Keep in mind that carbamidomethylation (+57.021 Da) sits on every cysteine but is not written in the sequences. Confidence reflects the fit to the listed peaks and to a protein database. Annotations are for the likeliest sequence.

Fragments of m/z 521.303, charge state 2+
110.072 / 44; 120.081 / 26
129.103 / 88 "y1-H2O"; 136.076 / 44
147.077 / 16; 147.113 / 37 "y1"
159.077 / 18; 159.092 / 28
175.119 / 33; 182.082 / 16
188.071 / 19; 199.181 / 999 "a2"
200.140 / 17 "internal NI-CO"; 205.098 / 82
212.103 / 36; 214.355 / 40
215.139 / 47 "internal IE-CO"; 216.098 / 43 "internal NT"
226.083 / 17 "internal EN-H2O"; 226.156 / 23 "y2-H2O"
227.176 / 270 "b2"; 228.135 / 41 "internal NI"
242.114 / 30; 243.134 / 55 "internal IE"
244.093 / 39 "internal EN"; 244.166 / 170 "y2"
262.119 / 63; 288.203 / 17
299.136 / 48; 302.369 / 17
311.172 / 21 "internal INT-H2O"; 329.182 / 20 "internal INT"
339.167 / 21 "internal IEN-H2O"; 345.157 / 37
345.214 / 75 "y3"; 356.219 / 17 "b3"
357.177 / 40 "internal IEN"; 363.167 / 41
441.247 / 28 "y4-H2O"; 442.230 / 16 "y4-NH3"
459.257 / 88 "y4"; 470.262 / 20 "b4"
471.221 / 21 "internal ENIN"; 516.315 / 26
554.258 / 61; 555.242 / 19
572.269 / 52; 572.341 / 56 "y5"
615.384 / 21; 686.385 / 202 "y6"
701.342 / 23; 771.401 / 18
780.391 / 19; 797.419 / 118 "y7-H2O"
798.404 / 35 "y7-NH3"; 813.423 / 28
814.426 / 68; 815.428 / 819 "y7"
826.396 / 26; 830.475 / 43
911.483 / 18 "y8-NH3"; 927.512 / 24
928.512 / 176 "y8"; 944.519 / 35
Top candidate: IIENINTPK
Estimated probability: 99%
PTMs: none
Protein: Peptidase M12B domain-containing protein (JBJ86_13460, A0AAN5T1S5)
Protein's organism: Legionella pneumophila
Observed mass: 1040.591 Da
Stretches of unproven order: none

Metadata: The sample material stems from Legionella pneumophila. The digesting enzyme was trypsin. Spectra from Q Exactive, fragmentation method HCD.